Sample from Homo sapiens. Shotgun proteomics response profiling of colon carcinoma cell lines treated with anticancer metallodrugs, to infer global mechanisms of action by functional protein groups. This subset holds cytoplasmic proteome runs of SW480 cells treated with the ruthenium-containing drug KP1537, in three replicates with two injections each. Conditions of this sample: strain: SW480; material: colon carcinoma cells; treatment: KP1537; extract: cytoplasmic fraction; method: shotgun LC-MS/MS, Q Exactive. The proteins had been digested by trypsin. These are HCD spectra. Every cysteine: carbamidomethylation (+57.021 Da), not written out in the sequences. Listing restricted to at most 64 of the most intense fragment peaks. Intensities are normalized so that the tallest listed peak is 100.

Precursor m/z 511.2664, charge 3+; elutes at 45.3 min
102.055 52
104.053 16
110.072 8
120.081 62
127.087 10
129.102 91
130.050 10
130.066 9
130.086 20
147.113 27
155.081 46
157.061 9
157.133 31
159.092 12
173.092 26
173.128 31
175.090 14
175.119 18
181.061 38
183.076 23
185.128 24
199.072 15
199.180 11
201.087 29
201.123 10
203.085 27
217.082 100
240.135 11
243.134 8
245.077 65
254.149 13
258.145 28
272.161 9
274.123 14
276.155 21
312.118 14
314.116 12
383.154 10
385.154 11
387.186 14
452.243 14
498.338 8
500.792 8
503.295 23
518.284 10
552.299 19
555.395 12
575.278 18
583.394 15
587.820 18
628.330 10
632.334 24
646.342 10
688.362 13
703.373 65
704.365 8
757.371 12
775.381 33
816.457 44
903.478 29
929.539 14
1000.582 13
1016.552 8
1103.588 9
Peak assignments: y1 = 147.113; y2 = 276.155; y4 = 518.284; y5 = 646.342; y6 = 775.381; y7 = 903.478; y7^2+ = 452.243; y8 = 1016.552; y9 = 1103.588; y9^2+ = 552.299; y10^2+ = 587.820; b2 = 245.077; y1-H2O = 129.102; y1-NH3 = 130.086; y2-H2O = 258.145; y2-NH3^2+ = 130.066; y3-H2O = 387.186; y5-H2O = 628.330; y6-H2O = 757.371; a2 = 217.082; LAS-H2O internal = 254.149; LAS internal = 272.161; imm(E) = 102.055
Candidate: DELASLKEQLEEK - secure
PTMs: none; Mass error: -0.2 ppm; Bond coverage: 10 of 12; Measured neutral mass: 1530.777 Da; Residues the ladder does not order: D1-E2, L10-E11